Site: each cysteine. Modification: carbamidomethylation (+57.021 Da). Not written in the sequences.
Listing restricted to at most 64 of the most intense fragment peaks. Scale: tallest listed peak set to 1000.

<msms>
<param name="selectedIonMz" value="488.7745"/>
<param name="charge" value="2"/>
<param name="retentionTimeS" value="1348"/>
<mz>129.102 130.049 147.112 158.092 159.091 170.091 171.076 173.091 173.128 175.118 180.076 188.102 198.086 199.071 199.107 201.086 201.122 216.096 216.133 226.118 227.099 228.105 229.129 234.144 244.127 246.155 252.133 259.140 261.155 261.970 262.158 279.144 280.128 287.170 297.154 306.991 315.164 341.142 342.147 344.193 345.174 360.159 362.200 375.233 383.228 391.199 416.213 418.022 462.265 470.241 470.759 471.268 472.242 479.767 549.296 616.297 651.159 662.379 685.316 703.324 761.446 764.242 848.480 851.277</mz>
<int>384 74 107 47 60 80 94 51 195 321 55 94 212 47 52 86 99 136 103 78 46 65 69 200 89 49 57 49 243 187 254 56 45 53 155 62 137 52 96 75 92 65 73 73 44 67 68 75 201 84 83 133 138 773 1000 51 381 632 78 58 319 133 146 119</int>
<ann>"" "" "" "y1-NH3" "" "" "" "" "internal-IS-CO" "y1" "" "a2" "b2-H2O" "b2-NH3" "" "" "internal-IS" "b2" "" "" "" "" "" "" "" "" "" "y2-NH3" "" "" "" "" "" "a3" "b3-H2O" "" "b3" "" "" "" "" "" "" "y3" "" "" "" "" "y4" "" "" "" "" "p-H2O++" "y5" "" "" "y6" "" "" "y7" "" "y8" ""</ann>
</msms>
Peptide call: QSVISSVTR, probability 99%
Modifications: none
Chemical formula: C40H73N13O15
Precursor mass error: -0.5 ppm
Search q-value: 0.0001
Measured neutral mass: 975.534 Da
Order not shown by the fragments: V7-T8

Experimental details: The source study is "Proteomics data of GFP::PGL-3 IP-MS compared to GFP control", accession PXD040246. Organism(s): Caenorhabditis elegans. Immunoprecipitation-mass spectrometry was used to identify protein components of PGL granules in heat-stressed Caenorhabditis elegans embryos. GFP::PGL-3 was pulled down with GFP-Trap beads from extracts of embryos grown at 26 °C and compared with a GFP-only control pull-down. Embryo extracts incubated with GFP-Trap beads, washed, boiled in SDS buffer, SDS-PAGE and in-gel digestion; nanoLC (C18, 73-min gradient) on Orbitrap Exploris 480 with FAIMS Pro (CV -45/-65), DDA, label-free quantification. Proteins were digested with trypsin. MS2 spectra: HCD, acquired on Orbitrap Exploris 480.